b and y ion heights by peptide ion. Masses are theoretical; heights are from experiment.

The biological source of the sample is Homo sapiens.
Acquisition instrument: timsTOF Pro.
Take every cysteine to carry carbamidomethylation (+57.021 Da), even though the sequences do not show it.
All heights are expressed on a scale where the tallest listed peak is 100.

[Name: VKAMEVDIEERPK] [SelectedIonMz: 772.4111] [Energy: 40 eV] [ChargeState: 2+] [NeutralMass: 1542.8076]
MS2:
• 886.463,100 y7
• 985.531,98 y8
• 886.470,77 b8
• 1300.657,77 b11
• 244.166,71 y2
• 773.386,70 b7
• 658.352,65 y5
• 1114.574,34 y9
• 771.436,26 y6
• 658.359,24 b6

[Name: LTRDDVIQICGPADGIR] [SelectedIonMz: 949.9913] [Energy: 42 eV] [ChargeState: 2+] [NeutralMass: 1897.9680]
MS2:
• 345.224,100 y3
• 1199.620,68 y11
• 685.363,39 y7
• 601.294,32 b5
• 1554.758,20 b14
• 628.341,17 y6
• 175.119,15 y1
• 845.393,15 y8

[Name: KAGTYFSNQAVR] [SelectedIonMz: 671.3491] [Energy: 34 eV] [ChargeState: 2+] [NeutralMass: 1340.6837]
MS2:
• 674.358,100 y6
• 1213.596,75 y11
• 984.490,66 y8
• 668.340,44 b6
• 1142.559,43 y10
• 821.426,40 y7
• 473.283,37 y4
• 521.272,37 b5
• 200.139,28 b2
• 1167.579,25 b11
• 755.372,12 b7
• 587.326,11 y5

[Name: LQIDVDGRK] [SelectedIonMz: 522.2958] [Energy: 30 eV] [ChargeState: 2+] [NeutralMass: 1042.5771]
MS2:
• 360.235,100 y3
• 569.329,100 b5
• 574.331,84 y5
• 689.358,80 y6
• 802.442,67 y7
• 475.262,48 y4
• 930.500,48 y8
• 242.150,43 b2
• 684.356,29 b6
• 741.378,11 b7

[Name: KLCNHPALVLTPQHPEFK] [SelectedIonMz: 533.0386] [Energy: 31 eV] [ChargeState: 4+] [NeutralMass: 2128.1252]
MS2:
• 411.208,100 b7²⁺
• 517.284,87 b9²⁺
• 573.826,86 b10²⁺
• 375.689,84 b6²⁺
• 548.793,76 y9²⁺
• 520.277,64 y4
• 294.181,61 y2
• 492.251,60 y8²⁺
• 624.350,60 b11²⁺
• 653.319,60 b5
• 1247.693,58 b11
• 441.727,54 y7²⁺
• 467.750,50 b8²⁺
• 1308.731,48 y11
• 918.483,45 b16²⁺
• 882.447,36 y7
• 657.336,34 y5
• 807.444,34 y14²⁺
• 750.372,30 b6
• 1033.561,25 b9
• 983.495,24 y8
• 516.260,22 b4
• 402.217,21 b3
• 821.409,20 b7
• 423.224,18 y3
• 785.394,10 y6
• 738.914,9 y13²⁺
• 934.493,9 b8
• 1096.579,9 y9

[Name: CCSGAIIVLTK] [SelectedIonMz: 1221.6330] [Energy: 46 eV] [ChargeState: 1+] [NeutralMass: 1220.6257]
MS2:
• 536.159,100 b5
• 762.327,93 b7
• 321.069,86 b2
• 573.397,82 y5
• 861.396,56 b8
• 686.481,53 y6
• 649.243,42 b6
• 974.480,42 b9
• 460.313,36 y4
• 361.245,33 y3
• 465.122,30 b4
• 757.518,12 y7
• 1075.527,11 b10

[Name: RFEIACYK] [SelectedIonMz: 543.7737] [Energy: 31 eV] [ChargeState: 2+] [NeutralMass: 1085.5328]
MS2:
• 777.371,100 b6
• 617.341,72 b5
• 433.219,51 b3
• 546.303,45 b4
• 470.207,33 y3
• 940.435,22 b7
• 654.328,14 y5
• 930.439,13 y7
• 310.176,8 y2
• 783.371,8 y6
• 541.244,3 y4

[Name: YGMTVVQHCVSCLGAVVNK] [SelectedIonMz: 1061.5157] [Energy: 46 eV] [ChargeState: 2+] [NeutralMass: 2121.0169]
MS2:
• 459.293,100 y4
• 700.435,72 y7
• 352.133,63 b3
• 360.224,62 y3
• 1076.465,56 b9
• 587.351,50 y6
• 916.435,34 b8
• 779.376,16 b7
• 651.317,15 b6
• 1570.783,13 y14
• 947.498,12 y9

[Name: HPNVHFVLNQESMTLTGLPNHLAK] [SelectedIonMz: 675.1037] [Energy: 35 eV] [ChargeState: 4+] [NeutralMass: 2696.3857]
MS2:
• 679.389,100 y6
• 366.682,81 b6²⁺
• 817.891,81 b14²⁺
• 425.251,78 y8²⁺
• 416.217,68 b7²⁺
• 475.775,54 y9²⁺
• 950.542,45 y9
• 582.336,44 y5
• 849.494,43 y8
• 472.759,40 b8²⁺
• 468.293,37 y4
• 293.148,37 b5²⁺
• 593.809,37 b10²⁺
• 529.780,36 b9²⁺
• 585.289,36 b5
• 1295.714,34 y12
• 448.230,30 b4
• 792.473,30 y7
• 349.162,29 b3
• 658.331,28 b11²⁺
• 235.119,25 b2
• 1063.626,25 y10
• 732.358,21 b6
• 1164.674,21 y11
• 701.847,17 b12²⁺
• 831.426,16 b7
• 944.510,9 b8
• 1058.553,9 b9
• 1058.536,8 b19²⁺
• 340.198,8 y6²⁺

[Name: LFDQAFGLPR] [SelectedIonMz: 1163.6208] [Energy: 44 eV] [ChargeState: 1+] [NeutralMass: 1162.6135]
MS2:
• 504.245,100 b4
• 788.441,71 y7
• 903.468,62 y8
• 892.456,41 b8
• 376.187,21 b3
• 589.346,17 y5

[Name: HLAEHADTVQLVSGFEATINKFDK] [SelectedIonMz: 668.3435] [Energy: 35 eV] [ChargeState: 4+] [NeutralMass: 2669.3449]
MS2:
• 438.204,100 b8²⁺
• 551.767,99 b10²⁺
• 635.327,83 y11²⁺
• 608.309,82 b11²⁺
• 387.680,74 b7²⁺
• 487.738,68 b9²⁺
• 701.360,62 b13²⁺
• 651.346,61 y5
• 409.208,60 y3
• 848.949,56 y15²⁺
• 764.430,54 y6
• 533.282,53 y9²⁺
• 875.401,50 b8
• 322.187,47 b3
• 433.243,47 y7²⁺
• 657.844,47 b12²⁺
• 1215.612,45 b11
• 294.648,42 b5²⁺
• 1065.557,37 y9
• 774.353,37 b7
• 330.167,36 b6²⁺
• 537.303,36 y4
• 606.817,34 y10²⁺
• 865.478,30 y7
• 936.515,30 y8
• 974.469,30 b9
• 451.230,29 b4
• 1356.679,27 y12
• 678.843,25 y12²⁺
• 1455.748,23 y13
• 659.326,20 b6
• 1269.647,18 y11
• 262.140,9 y2
• 1102.528,8 b10
• 588.289,7 b5